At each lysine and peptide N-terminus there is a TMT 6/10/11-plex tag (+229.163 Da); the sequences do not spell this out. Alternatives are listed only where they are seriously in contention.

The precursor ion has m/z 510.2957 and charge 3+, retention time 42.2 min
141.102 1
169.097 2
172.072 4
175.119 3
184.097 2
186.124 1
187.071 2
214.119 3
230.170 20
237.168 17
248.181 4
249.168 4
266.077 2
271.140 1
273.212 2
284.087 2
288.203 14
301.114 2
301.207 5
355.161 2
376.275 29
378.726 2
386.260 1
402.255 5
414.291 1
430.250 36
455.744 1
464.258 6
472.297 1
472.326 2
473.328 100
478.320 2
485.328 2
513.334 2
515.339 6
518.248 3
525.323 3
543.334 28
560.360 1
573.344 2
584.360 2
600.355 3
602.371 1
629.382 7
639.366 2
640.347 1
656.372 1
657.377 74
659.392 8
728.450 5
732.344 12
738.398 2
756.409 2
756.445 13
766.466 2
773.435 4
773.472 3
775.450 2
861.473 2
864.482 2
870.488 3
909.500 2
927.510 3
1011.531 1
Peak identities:
  376.275 y1
  473.328 y2
  237.168 y2^2+
  602.371 y3
  659.392 y4
  773.435 y5
  301.207 b1
  430.250 b2
  543.334 b3
  657.377 b4
  756.445 b5
  870.488 b6
  927.510 b7
  584.360 y3-18
  756.409 y5-17
  525.323 b3-18
  639.366 b4-18
  640.347 b4-17
  909.500 b7-18
  273.212 a1
  402.255 a2
  515.339 a3
  629.382 a4
  728.450 a5
  172.072 NG internal
  186.124 NV-28 internal
  187.071 GE internal
  214.119 NV internal
  271.140 VNG internal
  301.114 NGE internal
  230.170 cleaved tag
ID: AEINVNGEPK
Match confidence: 0.99
Alternatives: none found
PTMs: only the fixed ones
Elemental formula: C61[13C]8H115N15[15N]2O21
Monoisotopic mass: 1527.8663 Da
Residues whose order the peaks leave open: none

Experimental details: The analysed material came from Drosophila melanogaster. The sample: run type: fraction series; strain: w1118; material: thorax (skeletal muscle), male; mixed conditions: age 1 week and 8 weeks; fraction: 9. The digesting enzyme was trypsin. The measurements used Orbitrap Fusion as the mass spectrometer and HCD for fragmentation.